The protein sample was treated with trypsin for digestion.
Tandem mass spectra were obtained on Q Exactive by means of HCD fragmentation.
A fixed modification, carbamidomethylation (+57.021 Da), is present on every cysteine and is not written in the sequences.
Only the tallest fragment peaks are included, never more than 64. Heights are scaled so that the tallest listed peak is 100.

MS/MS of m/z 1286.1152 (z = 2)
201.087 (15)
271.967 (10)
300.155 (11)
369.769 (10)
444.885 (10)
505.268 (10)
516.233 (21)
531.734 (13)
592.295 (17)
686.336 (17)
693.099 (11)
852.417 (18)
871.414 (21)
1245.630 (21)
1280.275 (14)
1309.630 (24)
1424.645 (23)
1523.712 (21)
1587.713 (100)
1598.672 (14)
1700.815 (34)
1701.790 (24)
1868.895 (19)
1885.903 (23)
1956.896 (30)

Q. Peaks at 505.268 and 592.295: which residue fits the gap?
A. Subtraction gives 87.027, which matches the residue mass of serine (S) (87.032).

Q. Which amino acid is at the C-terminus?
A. Lysine, written K.

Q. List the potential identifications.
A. AEVTDVANAIYDGTDAIM(ox)LSGETAK - 99%

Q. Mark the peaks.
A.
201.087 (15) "b2"
271.967 (10) "none"
300.155 (11) "b3"
369.769 (10) "none"
444.885 (10) "none"
505.268 (10) "y5"
516.233 (21) "b5"
531.734 (13) "none"
592.295 (17) "y6"
686.336 (17) "b7"
693.099 (11) "none"
852.417 (18) "y8"
871.414 (21) "b9"
1245.630 (21) "y13-CH4SO"
1280.275 (14) "none"
1309.630 (24) "y13"
1424.645 (23) "y14"
1523.712 (21) "none"
1587.713 (100) "y15"
1598.672 (14) "none"
1700.815 (34) "y16"
1701.790 (24) "b17-H2O"
1868.895 (19) "y18-NH3"
1885.903 (23) "y18"
1956.896 (30) "y19"

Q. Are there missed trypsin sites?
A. Missed cleavages: none.

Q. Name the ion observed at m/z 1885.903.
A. For m/z 1885.903, the assignment is y18: the last 18 residues (NAIYDGTDAIMLSGETAK), charge 1+.

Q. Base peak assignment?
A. That's y15 at m/z 1587.713, in other words the last 15 residues (YDGTDAIMLSGETAK), charge 1+.

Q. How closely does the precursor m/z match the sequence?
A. theoretical_mz=1286.1102; error=+3.9 ppm.